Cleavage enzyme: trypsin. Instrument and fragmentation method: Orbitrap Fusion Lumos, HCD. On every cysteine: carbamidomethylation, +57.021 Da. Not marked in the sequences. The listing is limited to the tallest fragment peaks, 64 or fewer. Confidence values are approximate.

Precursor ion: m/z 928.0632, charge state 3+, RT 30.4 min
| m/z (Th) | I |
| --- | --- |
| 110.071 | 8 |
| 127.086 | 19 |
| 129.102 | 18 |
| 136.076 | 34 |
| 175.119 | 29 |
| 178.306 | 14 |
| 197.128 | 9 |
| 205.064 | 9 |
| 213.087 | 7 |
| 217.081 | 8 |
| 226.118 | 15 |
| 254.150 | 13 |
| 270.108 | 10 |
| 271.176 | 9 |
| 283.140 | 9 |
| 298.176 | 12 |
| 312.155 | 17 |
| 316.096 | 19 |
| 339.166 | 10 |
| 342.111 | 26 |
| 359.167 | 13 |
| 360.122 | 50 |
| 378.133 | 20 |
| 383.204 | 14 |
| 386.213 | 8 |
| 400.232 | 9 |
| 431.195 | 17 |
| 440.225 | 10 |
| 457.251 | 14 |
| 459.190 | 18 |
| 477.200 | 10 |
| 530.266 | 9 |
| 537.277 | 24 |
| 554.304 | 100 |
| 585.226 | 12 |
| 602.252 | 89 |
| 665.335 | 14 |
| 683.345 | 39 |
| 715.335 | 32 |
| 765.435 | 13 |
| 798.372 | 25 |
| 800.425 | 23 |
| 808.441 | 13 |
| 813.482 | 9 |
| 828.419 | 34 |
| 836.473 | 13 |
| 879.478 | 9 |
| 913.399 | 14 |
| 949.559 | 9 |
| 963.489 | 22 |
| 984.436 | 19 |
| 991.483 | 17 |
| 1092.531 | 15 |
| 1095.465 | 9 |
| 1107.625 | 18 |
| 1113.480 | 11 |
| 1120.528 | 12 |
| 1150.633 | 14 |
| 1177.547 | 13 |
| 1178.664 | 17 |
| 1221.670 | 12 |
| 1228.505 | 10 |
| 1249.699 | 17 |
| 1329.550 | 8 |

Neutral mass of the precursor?
In daltons, 2781.168, from (m/z − 1.00728) × 3.

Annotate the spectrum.
| m/z | ion |
|---|---|
| 554.30 | y5 |
| 602.25 | b5 |
| 360.12 | internal M(ox)ET-H2O |
| 683.35 | y6 |
| 828.42 | b7 |
| 136.08 | imm Y |
| 715.34 | b6 |
| 175.12 | y1 |
| 798.37 | y7 |
| 537.28 | y5-NH3 |
| 800.43 | a7 |
| 963.49 | a8 |
| 378.13 | internal M(ox)ET |
| 984.44 | y9 |
| 991.48 | b8 |
| 1092.53 | a9 |
| 226.12 | internal PQ |
| 913.40 | y8 |
| 457.25 | y4 |
| 383.20 | y3-NH3 |
| 665.34 | y6-H2O |
| 1177.55 | b10 |
| 359.17 | b3 |
| 1120.53 | b9 |
| 585.23 | b5-NH3 |
| 1113.48 | y10 |
| 1228.51 | y11 |
| 440.23 | y4-NH3 |
| 283.14 | internal GPQ |
| 400.23 | y3 |
| 1095.47 | y10-H2O |
| 205.06 | internal GM(ox) |
| 1329.55 | y12 |
| 217.08 | internal TD |

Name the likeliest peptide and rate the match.
SDRQDILYEGM(ox)ETDEADDEPGPQR
ID confidence: secure, 99%

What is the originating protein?
RNA-binding protein 8A (O3P69_002093, A0AAW0V6V1), residues 44 to 67.

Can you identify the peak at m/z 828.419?
Identity of m/z 828.419: b7 - the first 7 residues (SDRQDIL), charge 1+.

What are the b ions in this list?
b3, b5, b6, b7, b8, b9 and b10.